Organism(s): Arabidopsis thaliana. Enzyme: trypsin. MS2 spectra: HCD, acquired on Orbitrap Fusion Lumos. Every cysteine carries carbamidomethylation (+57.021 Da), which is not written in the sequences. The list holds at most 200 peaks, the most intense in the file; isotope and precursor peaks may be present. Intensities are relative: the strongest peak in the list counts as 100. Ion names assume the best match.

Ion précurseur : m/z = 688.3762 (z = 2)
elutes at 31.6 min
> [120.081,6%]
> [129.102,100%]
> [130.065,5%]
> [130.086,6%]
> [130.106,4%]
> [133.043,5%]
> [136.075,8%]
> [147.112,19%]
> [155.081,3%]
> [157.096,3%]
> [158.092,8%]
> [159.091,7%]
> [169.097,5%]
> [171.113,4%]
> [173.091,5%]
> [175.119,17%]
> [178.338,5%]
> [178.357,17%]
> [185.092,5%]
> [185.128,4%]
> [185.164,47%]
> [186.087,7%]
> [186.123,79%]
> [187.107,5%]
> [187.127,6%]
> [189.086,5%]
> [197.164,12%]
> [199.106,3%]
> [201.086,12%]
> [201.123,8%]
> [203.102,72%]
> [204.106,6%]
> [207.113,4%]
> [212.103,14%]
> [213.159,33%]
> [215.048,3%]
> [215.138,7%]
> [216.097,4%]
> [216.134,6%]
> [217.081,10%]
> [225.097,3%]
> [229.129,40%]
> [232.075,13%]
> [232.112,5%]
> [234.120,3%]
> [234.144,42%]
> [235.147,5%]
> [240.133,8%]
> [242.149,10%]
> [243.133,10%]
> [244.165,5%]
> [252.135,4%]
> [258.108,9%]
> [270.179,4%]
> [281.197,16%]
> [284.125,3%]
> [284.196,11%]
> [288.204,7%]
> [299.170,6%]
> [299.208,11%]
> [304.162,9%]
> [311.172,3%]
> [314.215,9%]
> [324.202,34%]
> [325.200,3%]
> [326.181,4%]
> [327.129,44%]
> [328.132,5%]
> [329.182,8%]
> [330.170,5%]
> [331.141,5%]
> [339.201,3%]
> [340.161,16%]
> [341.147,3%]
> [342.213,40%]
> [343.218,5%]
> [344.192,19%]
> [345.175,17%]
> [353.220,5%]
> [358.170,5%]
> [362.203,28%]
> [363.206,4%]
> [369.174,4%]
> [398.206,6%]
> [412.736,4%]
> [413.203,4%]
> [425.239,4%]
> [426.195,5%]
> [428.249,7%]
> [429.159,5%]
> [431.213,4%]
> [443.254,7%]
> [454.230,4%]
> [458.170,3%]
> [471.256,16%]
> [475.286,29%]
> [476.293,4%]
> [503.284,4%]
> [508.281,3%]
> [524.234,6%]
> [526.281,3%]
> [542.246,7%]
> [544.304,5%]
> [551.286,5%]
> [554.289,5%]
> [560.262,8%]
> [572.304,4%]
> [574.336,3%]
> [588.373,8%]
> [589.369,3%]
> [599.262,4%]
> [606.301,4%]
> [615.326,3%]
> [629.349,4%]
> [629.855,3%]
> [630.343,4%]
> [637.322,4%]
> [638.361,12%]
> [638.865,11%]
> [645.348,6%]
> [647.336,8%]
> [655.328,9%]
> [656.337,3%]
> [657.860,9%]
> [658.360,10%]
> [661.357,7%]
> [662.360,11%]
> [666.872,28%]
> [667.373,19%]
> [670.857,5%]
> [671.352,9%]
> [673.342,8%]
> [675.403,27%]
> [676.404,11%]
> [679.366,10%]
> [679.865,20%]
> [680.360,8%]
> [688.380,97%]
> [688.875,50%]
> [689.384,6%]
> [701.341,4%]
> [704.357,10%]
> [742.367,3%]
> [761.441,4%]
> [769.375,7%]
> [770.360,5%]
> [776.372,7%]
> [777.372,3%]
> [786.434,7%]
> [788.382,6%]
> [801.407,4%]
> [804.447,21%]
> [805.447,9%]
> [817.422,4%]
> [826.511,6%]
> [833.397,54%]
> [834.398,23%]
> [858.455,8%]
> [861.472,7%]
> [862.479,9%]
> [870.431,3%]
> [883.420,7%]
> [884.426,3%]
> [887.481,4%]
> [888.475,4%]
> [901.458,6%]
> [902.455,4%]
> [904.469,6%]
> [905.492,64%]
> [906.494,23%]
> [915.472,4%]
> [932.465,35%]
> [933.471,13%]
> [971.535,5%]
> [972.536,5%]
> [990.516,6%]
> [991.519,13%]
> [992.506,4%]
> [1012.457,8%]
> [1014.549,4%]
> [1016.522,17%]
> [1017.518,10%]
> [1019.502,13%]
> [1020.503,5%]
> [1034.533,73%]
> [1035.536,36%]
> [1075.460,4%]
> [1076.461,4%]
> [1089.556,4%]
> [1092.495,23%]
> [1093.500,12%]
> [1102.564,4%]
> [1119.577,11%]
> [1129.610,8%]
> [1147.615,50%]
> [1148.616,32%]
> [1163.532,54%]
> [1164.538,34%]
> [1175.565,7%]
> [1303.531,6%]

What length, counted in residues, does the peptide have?
Residue count: 12.

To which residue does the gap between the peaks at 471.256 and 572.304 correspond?
A gap of 101.048 fits threonine (T), residue mass 101.048.

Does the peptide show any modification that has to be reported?
Yes. The peptide carries the following: carbamylation on the N-terminus.

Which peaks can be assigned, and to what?
147.112: y1, 234.144: y2, 362.203: y3, 475.286: y4, 588.373: y5, 675.403: y6, 804.447: y7, 905.492: y8, 1034.533: y9, 1147.615: y10, 638.361: y11++, 229.129: b2, 342.213: b3, 471.256: b4, 572.304: b5, 701.341: b6, 788.382: b7, 901.458: b8, 1014.549: b9, 615.326: b11++, 129.102: y1-H2O, 130.086: y1-NH3, 216.134: y2-H2O, 344.192: y3-H2O, 345.175: y3-NH3, 786.434: y7-H2O, 887.481: y8-H2O, 1016.522: y9-H2O, 1129.610: y10-H2O, 629.349: y11-H2O++, 212.103: b2-NH3, 324.202: b3-H2O, 454.230: b4-NH3, 554.289: b5-H2O, 770.360: b7-H2O, 314.215: a3, 679.366: p-H2O++, 679.865: p-NH3++, 311.172: internal-LQS-H2O, 329.182: internal-LQS, 431.213: internal-TESL, 130.106: y1-H2O 13C, 235.147: y2 13C, 343.218: b3 13C, 363.206: y3 13C, 476.293: y4 13C, 629.855: y11-H2O++ 13C, 638.865: y11++ 13C, 676.404: y6 13C, 805.447: y7 13C, 902.455: b8 13C, 906.494: y8 13C, 1017.518: y9-H2O 13C, 1035.536: y9 13C, 1148.616: y10 13C

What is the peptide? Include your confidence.
[+43.0058]-GKLETESLLQSK
Match confidence: 85%
Could also be: another sequence or form, probability 15%

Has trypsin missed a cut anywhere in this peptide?
Yes; the enzyme missed 1, after K2.